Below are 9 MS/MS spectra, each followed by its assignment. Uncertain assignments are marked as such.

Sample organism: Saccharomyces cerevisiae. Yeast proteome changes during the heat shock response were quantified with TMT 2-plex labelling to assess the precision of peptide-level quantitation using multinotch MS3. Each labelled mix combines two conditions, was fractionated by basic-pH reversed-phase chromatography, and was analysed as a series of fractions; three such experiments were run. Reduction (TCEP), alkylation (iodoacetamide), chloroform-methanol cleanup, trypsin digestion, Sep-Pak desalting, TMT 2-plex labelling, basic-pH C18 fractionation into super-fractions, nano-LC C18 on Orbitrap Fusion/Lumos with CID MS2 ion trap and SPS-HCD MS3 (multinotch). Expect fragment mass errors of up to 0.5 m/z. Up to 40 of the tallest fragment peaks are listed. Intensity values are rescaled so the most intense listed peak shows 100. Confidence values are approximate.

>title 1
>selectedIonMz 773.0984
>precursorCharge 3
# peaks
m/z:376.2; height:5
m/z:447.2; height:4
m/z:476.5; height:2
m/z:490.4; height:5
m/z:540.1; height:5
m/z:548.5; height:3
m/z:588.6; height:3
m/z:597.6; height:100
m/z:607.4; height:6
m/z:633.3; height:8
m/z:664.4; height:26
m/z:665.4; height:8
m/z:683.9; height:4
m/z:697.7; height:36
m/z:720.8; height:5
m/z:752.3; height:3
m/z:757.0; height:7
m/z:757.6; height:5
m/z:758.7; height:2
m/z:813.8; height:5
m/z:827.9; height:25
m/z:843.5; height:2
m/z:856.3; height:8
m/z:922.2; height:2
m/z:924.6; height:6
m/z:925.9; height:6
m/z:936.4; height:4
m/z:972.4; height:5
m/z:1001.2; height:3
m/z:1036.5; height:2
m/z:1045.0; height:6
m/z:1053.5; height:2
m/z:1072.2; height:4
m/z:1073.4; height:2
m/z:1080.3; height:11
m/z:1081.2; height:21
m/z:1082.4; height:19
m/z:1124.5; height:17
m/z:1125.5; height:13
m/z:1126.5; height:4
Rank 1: (tmt)-SGTFK(tmt)VDAEFIGC(cam)AK(tmt)
Confidence: confident
PTMs: a TMT 6/10/11-plex tag on the N-terminus, a TMT 6/10/11-plex tag on K5, carbamidomethylation on C13 and a TMT 6/10/11-plex tag on K15
Species: Saccharomyces cerevisiae
Ions assigned:
y1: 376.2
b5++: 490.4
b7++: 597.6
y3: 607.4
y4: 664.4
y4 M+1: 665.4
b9++: 697.7
b11++: 827.9
b12++: 856.3
y12++: 922.2
y6: 924.6
y14++: 1001.2
y8: 1124.5
y8 M+1: 1125.5

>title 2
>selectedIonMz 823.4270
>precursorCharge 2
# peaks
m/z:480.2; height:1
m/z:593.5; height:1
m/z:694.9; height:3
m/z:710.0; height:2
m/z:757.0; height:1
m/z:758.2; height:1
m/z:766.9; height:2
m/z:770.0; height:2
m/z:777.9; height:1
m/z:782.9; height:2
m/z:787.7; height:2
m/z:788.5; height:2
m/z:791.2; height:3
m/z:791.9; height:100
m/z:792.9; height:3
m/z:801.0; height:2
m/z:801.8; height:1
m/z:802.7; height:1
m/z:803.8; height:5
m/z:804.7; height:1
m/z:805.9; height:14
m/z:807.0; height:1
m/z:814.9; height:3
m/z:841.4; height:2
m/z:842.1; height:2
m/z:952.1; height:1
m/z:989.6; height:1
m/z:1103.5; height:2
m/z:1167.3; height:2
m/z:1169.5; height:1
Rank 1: unknown

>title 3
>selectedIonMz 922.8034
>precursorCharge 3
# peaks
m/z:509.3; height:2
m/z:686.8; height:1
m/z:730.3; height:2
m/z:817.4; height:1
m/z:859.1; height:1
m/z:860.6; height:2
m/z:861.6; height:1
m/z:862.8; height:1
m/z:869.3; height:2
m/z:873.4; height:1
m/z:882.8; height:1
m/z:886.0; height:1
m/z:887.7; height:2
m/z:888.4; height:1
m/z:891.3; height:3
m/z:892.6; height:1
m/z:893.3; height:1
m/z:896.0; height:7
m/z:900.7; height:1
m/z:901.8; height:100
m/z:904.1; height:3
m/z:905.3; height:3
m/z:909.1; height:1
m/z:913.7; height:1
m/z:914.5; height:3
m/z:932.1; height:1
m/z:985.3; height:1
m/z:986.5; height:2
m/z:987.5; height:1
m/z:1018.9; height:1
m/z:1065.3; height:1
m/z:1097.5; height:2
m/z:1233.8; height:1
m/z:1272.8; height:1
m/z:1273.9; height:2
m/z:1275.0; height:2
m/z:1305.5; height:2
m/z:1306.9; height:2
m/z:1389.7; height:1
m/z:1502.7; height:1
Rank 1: unidentified

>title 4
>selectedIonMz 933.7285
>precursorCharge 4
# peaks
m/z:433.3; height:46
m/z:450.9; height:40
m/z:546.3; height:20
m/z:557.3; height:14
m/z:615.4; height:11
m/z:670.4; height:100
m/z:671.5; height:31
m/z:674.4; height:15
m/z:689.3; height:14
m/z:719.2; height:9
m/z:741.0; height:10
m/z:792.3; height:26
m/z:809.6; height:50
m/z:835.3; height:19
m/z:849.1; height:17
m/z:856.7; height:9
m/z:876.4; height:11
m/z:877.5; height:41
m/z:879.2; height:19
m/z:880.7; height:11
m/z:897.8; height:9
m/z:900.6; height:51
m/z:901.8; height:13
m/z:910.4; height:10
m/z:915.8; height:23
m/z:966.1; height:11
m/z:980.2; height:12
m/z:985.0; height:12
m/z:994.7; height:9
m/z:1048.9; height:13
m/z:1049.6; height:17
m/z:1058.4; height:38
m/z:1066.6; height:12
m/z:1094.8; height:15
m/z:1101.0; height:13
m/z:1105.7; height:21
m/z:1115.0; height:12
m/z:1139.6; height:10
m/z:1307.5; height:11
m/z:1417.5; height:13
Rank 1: unassigned

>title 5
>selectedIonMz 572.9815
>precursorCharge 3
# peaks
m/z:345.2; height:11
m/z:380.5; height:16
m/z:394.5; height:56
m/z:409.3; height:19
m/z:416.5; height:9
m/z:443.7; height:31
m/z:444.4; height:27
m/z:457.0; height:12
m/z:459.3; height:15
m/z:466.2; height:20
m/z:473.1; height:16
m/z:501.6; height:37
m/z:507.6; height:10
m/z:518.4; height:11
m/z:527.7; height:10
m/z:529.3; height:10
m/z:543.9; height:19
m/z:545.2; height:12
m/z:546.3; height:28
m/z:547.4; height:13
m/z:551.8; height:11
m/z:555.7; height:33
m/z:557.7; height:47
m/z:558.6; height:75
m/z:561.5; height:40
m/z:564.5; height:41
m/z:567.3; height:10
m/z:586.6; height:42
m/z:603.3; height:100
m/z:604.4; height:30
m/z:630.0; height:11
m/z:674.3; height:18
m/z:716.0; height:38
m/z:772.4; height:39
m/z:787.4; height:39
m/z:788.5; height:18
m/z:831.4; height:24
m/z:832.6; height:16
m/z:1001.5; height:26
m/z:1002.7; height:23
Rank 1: (tmt)-NLC(cam)GIVDIGSNGIR
Confidence: confident
PTMs: a TMT 6/10/11-plex tag on the N-terminus and carbamidomethylation on C3
Species: Saccharomyces cerevisiae
Ions assigned:
y3: 345.2
y8++: 416.5
y4: 459.3
y9++: 466.2
b7++: 501.6
y5-NH3: 529.3
y5: 546.3
y5 M+1: 547.4
b8++: 557.7
precursor-H2O+++: 567.3
b9++: 586.6
y6: 603.3
y6 M+1: 604.4
b10++: 630.0
b4: 674.3
b5: 787.4
b5 M+1: 788.5
y8: 831.4
y8 M+1: 832.6
b7: 1001.5

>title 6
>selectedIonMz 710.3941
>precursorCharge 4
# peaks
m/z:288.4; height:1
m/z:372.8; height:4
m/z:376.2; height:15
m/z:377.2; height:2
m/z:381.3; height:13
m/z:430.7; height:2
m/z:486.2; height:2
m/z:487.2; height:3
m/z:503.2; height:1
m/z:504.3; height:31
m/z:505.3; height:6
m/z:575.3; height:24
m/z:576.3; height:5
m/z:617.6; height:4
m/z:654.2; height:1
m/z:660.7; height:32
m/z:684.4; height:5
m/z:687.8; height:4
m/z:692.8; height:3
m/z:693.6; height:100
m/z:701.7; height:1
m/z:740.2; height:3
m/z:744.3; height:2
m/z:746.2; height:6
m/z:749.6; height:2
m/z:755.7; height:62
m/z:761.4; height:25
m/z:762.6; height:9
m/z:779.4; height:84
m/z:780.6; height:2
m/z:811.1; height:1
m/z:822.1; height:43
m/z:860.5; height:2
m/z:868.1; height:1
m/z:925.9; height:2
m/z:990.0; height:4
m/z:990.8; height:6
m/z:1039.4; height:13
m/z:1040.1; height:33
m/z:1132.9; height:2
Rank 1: (tmt)-K(tmt)GHPIIIC(cam)NENDEVWAQK(tmt)
Confidence: confident
PTMs: a TMT 6/10/11-plex tag on the N-terminus, a TMT 6/10/11-plex tag on K1, carbamidomethylation on C8 and a TMT 6/10/11-plex tag on K18
Species: Saccharomyces cerevisiae
Ions assigned:
y1: 376.2
y1 M+1: 377.2
y4++: 381.3
y2-NH3: 487.2
y2: 504.3
y2 M+1: 505.3
y3: 575.3
y3 M+1: 576.3
b13+++: 660.7
b14+++: 693.6
b15+++: 755.7
y4: 761.4
y4 M+1: 762.6
b16+++: 779.4
b17+++: 822.1
y5: 860.5
b13++: 990.0
b14++: 1039.4

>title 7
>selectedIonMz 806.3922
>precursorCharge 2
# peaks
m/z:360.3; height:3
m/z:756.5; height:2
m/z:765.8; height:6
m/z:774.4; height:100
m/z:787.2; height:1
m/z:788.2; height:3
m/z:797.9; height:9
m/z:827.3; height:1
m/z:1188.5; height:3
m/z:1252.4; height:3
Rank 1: no reliable match

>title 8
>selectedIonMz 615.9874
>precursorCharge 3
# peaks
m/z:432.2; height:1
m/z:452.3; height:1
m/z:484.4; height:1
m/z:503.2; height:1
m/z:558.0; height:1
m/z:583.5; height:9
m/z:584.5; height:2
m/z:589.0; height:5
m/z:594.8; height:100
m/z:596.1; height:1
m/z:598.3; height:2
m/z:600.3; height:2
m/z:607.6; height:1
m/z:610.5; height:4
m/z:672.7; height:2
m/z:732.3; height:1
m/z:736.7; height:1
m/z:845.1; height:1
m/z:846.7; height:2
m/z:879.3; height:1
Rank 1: unknown

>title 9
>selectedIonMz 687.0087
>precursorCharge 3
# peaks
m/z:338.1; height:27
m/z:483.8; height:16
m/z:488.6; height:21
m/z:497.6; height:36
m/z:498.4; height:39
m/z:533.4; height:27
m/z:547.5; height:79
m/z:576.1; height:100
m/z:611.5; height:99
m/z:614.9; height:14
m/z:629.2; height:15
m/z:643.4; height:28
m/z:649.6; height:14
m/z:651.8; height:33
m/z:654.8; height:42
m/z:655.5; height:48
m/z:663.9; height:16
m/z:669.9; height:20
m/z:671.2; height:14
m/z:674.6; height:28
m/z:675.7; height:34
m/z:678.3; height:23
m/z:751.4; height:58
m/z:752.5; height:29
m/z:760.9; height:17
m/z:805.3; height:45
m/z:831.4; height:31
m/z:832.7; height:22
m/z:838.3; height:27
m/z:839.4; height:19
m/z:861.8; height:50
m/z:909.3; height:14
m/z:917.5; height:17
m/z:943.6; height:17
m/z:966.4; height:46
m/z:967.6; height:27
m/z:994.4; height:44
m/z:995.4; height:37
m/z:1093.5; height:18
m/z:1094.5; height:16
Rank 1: (tmt)-VNC(cam)DLYVGASGNELYR
Confidence: confident
PTMs: a TMT 6/10/11-plex tag on the N-terminus and carbamidomethylation on C3
Species: Saccharomyces cerevisiae
Ions assigned:
y2: 338.1
y9++: 483.8
y10++: 533.4
b8++: 576.1
b9++: 611.5
y11++: 614.9
b10++: 654.8
y12++: 671.2
y6: 751.4
y6 M+1: 752.5
b13++: 805.3
b5: 831.4
y7: 838.3
b14++: 861.8
y8: 909.3
y9: 966.4
y9 M+1: 967.6
b6: 994.4
b7: 1093.5
b7 M+1: 1094.5